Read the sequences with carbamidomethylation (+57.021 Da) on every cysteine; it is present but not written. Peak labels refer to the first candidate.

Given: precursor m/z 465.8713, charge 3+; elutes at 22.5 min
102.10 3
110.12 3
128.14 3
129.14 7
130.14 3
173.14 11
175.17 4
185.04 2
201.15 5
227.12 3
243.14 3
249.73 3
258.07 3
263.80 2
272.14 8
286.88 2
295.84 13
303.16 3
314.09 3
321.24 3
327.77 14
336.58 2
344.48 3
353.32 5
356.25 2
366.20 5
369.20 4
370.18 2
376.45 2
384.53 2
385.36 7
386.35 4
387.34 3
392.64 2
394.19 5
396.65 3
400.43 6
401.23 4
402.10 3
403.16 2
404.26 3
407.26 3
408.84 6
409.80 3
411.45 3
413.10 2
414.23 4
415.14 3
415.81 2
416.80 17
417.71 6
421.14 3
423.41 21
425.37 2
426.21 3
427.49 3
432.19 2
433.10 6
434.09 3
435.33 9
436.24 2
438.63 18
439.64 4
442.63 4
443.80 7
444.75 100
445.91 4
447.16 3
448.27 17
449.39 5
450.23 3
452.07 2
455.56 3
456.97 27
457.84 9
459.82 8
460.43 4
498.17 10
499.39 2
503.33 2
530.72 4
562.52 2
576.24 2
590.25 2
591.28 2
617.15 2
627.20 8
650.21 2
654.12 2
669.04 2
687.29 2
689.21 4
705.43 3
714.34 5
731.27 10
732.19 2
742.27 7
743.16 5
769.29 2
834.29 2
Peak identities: 175.17 = y(1) +R | 303.16 = y(2) +K | 327.77 = y(5)(2+) +GM[Oxidation]M[Oxidation] | 769.29 = y(6) +D | 272.14 = b(2) +RD | 369.20 = b(3) +P | 498.17 = b(4) +E | 627.20 = b(5) +E | 742.27 = b(6) +D
Proposed peptide: RDPEEDGM[Oxidation]M[Oxidation]KR
How sure: 99%
Modifications: oxidation on M8 and oxidation on M9
Elemental formula: C53H90N18O22S2
Monoisotopic mass: 1394.5918 Da
Intensity explained: 10%
Bonds covered: 7 of 10
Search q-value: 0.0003
Measured neutral mass: 1394.592 Da
Order not shown by the fragments: R1-D2, G7-M9

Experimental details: Digestion was done with trypsin. Dissociation method: HCD. The fragment scans are low resolution (about ±0.5 m/z).